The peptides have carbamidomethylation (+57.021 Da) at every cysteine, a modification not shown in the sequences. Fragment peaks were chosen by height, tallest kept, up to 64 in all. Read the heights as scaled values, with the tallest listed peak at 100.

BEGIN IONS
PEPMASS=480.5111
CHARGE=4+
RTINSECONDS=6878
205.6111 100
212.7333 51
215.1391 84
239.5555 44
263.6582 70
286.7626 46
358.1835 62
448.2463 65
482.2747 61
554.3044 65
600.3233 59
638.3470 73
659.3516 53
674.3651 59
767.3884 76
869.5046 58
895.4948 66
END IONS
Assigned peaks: 638.3470 = y5, 767.3884 = y6 +E, 895.4948 = y7 +K, 448.2463 = y7^2+, 358.1835 = b3 +SNR, 554.3044 = b5 +PV, 674.3651 = y11-18^2+, 482.2747 = int. RPVE
Proposed peptide: SNRPVEEIVKEYLSQK, probability 90%
Modifications: none
Precursor mass error: -0.4 ppm
Matched intensity: 48%
Cleavages seen: 5 of 15
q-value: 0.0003
Source protein: citrate synthase (unknown stereospecificity) (gltA, O66541)
Taxon: Aquifex aeolicus

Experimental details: The analysed material came from Aquifex aeolicus. The protein sample was treated with trypsin for digestion. Setup: Q Exactive, HCD.